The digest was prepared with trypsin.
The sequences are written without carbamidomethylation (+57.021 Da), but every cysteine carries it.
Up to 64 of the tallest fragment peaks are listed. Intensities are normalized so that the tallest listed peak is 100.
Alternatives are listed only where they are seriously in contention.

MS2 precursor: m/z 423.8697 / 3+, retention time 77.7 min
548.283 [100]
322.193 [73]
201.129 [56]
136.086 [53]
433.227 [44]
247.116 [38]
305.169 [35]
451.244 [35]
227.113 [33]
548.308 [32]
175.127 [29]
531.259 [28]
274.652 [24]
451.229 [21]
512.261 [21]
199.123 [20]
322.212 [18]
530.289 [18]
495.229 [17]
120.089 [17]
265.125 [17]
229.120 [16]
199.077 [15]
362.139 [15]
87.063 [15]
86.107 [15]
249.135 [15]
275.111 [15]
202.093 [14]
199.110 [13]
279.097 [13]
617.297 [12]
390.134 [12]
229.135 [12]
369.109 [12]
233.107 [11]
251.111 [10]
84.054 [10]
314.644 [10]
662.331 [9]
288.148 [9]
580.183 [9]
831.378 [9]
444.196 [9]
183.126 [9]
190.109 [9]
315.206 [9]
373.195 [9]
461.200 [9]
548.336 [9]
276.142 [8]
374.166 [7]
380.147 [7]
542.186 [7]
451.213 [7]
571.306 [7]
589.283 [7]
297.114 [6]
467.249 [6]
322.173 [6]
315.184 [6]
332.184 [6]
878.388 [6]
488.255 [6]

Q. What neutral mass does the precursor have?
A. Computed: 1268.587 Da. Method: (m/z − 1.00728) × 3.

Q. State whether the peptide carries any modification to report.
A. No, none.

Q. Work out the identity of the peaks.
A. 175.127 y1 +R, 322.193 y2 +F, 451.229 y3 +E, 548.283 y4 +P, 274.652 y4^2, 662.331 y5 +N, 878.388 y7 +DT, 229.120 b2 +VE, 305.169 y2-NH3, 433.227 y3-H2O, 530.289 y4-H2O, 531.259 y4-NH3, 373.195 y6-H2O^2, 374.166 b3-H2O, 201.129 a2, 362.139 YDT-H2O internal, 380.147 YDT internal

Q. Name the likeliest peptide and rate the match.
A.
1. VEYDTNPEFR [0.99]

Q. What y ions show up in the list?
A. y1, y2, y3, y4, y5 and y7.

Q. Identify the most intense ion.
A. The ion observed at m/z 548.283 is y4. It represents the last 4 residues (PEFR), charge 1+.

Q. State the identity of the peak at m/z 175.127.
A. For m/z 175.127, the assignment is y1: the last residue (R), charge 1+.

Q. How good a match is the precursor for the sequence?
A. Theoretical m/z = 423.8631, thus error = +15.7 ppm.